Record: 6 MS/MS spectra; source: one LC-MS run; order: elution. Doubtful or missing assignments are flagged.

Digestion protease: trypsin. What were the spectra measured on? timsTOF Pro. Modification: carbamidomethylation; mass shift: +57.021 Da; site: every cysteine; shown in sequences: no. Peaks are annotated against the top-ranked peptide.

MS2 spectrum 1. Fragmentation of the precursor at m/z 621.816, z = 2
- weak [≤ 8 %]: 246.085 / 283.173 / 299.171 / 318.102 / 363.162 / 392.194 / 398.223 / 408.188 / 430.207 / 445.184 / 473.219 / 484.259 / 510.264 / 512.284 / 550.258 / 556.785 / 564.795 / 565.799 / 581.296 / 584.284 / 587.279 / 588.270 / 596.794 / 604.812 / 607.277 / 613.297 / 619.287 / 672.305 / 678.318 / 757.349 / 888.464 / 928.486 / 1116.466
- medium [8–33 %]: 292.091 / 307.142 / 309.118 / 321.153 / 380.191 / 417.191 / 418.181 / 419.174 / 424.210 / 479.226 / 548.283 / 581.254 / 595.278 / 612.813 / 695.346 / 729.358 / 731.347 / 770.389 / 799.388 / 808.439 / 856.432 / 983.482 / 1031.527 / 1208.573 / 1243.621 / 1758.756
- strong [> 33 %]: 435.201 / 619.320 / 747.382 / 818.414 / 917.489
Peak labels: y2+ = 307.142; y3+ = 435.201; y4+ = 548.283; y5+ = 619.320; y6+ = 747.382; y7+ = 818.414; y8+ = 917.489; y9+ = 1031.527; y10++ = 564.795; b7+ = 695.346; b8+ = 808.439; y3-H2O+ = 417.191; y3-NH3+ = 418.181; b3-NH3+ = 309.118; b4-NH3+ = 408.188; b5-NH3+ = 479.226; b6-NH3+ = 607.277; b7-NH3+ = 678.318; precursor-H2O++ = 612.813; precursor-NH3++ = 613.297; internal VAQ = 299.171; internal AIQC = 473.219; internal PNVAQ = 510.264
Possible identities:
* NPNVAQAIQCK, probability 99%

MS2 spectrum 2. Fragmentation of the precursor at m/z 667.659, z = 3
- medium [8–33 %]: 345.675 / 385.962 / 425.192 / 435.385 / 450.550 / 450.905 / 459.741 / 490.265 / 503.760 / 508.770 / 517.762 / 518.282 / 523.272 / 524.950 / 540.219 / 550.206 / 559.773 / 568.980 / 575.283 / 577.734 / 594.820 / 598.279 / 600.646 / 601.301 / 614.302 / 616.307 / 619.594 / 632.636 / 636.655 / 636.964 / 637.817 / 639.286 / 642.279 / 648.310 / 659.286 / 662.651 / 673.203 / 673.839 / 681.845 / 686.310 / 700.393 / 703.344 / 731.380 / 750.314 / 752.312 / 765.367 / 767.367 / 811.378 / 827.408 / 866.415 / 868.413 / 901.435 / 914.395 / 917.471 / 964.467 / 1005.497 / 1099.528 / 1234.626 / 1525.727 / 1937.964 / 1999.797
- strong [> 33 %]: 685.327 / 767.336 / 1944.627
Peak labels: y3+ = 425.192; y4+ = 540.219; y5+ = 639.286; y6+ = 767.336; y7+ = 866.415; y13+ = 1525.727; y14++ = 827.408; b6++ = 345.675; b9++ = 517.762; b11+ = 1234.626; b12++ = 681.845; b13++ = 731.380; y5-CH4SO+ = 575.283; y6-CH4SO+ = 703.344; y6-NH3+ = 750.314; b10-NH3++ = 559.773; internal FKVD = 490.265
Possible identities:
* AEFKVDKDTTVQVDMM(ox)K, probability 60%
* AEFKVDKDTTVQVDM(ox)MK, probability 40%

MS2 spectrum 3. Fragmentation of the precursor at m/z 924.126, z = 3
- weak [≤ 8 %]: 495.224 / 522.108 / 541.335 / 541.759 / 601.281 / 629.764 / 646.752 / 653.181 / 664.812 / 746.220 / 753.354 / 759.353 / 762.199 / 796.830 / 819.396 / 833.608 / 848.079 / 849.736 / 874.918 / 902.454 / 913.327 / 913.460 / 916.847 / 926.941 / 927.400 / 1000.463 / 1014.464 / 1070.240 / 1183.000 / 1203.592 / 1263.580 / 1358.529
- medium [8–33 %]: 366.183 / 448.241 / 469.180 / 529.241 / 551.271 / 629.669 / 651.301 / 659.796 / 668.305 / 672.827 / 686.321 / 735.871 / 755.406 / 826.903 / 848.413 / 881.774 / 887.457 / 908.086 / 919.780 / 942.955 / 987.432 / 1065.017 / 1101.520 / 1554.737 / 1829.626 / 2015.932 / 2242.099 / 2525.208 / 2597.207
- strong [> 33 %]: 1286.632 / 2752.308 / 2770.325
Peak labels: y6+ = 759.353; y8+ = 987.432; y11+ = 1286.632; y13++ = 735.871; y17++ = 942.955; y18+ = 2015.932; y19++ = 1065.017; y20+ = 2242.099; y22+++ = 848.079; b3+ = 366.183; b4+ = 529.241; b6+ = 755.406; b12++ = 686.321; y9-H2O++ = 541.759; y22-NH3+ = 2525.208; b14-NH3+ = 1554.737; b15-H2O++ = 826.903; precursor+ = 2770.325; y22+++ iso1 = 848.413
Possible identities:
* EVHYLIMGQNDAISVLNNDGQHFR, probability 90%

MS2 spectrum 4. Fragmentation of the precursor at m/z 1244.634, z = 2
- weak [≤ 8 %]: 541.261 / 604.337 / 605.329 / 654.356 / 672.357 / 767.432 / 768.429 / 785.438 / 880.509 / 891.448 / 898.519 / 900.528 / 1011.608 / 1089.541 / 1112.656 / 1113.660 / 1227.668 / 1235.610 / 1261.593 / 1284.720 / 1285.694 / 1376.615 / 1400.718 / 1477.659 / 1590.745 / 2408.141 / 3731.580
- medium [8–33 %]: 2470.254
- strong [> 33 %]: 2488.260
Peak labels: y5+ = 604.337; y8+ = 891.448; y10+ = 1089.541; y12+ = 1261.593; y13+ = 1376.615; y14+ = 1477.659; y15+ = 1590.745; b7+ = 672.357; b8+ = 785.438; b9+ = 898.519; b10+ = 1011.608; b11+ = 1112.656; b12+ = 1227.668; b13+ = 1284.720; b6-H2O+ = 541.261; b8-H2O+ = 767.432; b9-H2O+ = 880.509; precursor+ = 2488.260; b11+ iso1 = 1113.660
Possible identities:
* EGTASILILLTDGDPTTGETNIEK, probability 90%

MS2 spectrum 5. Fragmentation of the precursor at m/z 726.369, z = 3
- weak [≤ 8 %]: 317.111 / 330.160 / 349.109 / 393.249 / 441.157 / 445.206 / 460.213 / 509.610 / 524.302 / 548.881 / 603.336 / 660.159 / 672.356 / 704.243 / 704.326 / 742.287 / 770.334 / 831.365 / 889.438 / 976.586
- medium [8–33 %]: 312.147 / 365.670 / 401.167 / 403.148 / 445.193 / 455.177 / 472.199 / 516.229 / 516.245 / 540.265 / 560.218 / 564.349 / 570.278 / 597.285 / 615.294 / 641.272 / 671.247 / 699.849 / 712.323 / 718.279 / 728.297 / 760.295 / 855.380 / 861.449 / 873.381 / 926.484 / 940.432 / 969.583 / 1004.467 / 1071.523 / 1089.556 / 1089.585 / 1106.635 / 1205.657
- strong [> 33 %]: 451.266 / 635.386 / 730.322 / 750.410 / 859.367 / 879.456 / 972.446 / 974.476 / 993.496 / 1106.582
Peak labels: y3+ = 451.266; y4+ = 564.349; y5+ = 635.386; y6+ = 750.410; y7+ = 879.456; y8+ = 993.496; y9+ = 1106.582; y10+ = 1205.657; y10++ = 603.336; b4+ = 401.167; b6+ = 615.294; b7+ = 730.322; b8+ = 859.367; b9+ = 972.446; b10+ = 1071.523; y7-H2O+ = 861.449; y9-NH3+ = 1089.556; b6-H2O+ = 597.285; b7-H2O+ = 712.323; internal ADDT = 403.148; internal DDTL = 445.193; internal INED = 472.199
Possible identities:
* VADDTLDEIVINEDAIYLR, probability 99%

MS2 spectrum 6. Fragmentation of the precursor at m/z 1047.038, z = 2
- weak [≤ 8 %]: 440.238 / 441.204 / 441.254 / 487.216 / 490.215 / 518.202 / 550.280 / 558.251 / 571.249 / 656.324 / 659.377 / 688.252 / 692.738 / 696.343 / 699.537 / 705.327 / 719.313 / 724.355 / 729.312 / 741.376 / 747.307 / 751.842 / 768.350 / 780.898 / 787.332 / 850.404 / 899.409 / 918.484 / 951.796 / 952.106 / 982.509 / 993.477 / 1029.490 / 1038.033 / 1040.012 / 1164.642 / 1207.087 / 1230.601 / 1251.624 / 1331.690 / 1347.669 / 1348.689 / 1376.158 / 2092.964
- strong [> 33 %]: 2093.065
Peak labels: y6+ = 705.327; b5+ = 487.216; b6+ = 558.251; precursor-H2O++ = 1038.033; precursor+ = 2093.065
Possible identities:
* GKDADASLTAFVVIAMQEAR, probability 60%
* other, probability 40%